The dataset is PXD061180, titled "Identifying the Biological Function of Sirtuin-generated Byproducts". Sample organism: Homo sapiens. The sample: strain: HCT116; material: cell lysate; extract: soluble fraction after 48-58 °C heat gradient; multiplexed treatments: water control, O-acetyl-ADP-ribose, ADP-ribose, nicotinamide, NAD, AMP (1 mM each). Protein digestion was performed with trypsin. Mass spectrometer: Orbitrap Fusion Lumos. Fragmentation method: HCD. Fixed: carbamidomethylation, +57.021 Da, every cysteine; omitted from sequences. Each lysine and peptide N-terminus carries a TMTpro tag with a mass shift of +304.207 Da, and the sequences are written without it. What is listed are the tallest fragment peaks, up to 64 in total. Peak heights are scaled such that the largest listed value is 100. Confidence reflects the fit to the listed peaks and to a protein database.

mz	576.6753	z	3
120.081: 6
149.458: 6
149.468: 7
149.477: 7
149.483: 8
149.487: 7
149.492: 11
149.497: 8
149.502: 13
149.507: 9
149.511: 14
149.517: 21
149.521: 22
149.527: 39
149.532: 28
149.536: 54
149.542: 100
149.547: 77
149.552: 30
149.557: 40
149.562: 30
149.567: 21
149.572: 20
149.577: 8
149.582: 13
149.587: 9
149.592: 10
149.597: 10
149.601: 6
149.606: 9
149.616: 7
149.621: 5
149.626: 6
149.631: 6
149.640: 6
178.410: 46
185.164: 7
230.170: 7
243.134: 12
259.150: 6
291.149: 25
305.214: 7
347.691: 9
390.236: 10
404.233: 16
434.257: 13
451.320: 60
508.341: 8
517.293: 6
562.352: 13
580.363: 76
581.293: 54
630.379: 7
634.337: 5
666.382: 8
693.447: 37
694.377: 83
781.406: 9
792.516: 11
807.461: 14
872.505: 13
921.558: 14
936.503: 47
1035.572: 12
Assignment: EM[Oxidation]LIEVIEK
How sure: secure, 99%
Formula: C65[13C]14H136N12[15N]4O23S | Calculated monoisotopic mass: 1727.0036 Da | Precursor mass error: +0.3 ppm | Intensity explained: 36% | Bond coverage: 8 of 8 | From protein: AP-3 complex subunit beta-1 (AP3B1, O00203) | Location: 186-194 | Order not shown by the fragments: none
Identified fragments:
- 305.214: cleaved tag
- 434.257: b1
- 451.320: y1
- 517.293: b2-CH4SO
- 562.352: y2-H2O
- 580.363: y2
- 581.293: b2
- 630.379: b3-CH4SO
- 666.382: a3
- 693.447: y3
- 694.377: b3
- 792.516: y4
- 807.461: b4
- 872.505: b5-CH4SO
- 921.558: y5
- 936.503: b5
- 1035.572: b6